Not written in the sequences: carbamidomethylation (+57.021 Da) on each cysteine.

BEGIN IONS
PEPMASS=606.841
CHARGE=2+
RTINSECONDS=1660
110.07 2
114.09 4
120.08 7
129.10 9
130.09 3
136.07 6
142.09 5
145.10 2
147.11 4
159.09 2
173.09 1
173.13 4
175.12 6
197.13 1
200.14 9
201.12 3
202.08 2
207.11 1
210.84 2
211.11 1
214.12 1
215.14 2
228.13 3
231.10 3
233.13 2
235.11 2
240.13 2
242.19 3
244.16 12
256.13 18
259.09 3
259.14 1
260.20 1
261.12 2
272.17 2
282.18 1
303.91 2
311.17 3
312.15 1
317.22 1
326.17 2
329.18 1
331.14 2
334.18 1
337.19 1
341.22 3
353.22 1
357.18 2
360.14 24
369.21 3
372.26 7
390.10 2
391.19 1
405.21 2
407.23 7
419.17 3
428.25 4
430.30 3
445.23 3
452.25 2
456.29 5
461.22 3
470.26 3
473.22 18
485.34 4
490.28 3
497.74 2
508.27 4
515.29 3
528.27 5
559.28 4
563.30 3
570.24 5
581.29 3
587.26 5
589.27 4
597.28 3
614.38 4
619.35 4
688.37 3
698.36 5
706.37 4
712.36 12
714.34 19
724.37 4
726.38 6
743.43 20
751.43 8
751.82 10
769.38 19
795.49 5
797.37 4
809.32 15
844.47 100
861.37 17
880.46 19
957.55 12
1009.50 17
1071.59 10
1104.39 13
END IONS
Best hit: [Acetyl]-VNITEEIKPK (0.99)
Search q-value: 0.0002
Order taken from the database: I7-K8
Assigned peaks: {"114.09": "a1", "129.10": "y1-18", "130.09": "y1-17", "142.09": "b1", "147.11": "y1", "228.13": "a2", "244.16": "y2", "256.13": "b2", "311.17": "int NIT-18", "329.18": "int NIT", "341.22": "a3", "360.14": "int TEE", "369.21": "b3", "470.26": "b4", "473.22": "int ITEE", "485.34": "y4", "581.29": "b5-18", "614.38": "y5", "743.43": "y6", "844.47": "y7", "957.55": "y8", "1071.59": "y9"}

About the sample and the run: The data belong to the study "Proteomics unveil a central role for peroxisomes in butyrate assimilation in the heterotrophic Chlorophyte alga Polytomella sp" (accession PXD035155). Taxon: Polytomella sp. SAG 198.80. The study asks which metabolic pathways let the non-photosynthetic green alga Polytomella sp. assimilate butyrate, a volatile fatty acid found in dark fermentation effluents. Cells were grown on acetate or butyrate at 1 gC/L, sampled in exponential phase and compared by label-free quantitative proteomics, with three biological replicates per carbon source. Sample conditions: strain: SAG 198.80; material: cells; medium: HAP medium with acetate (1 gC/L); time: exponential growth phase. Enzyme: trypsin. Spectra were acquired on Q Exactive HF.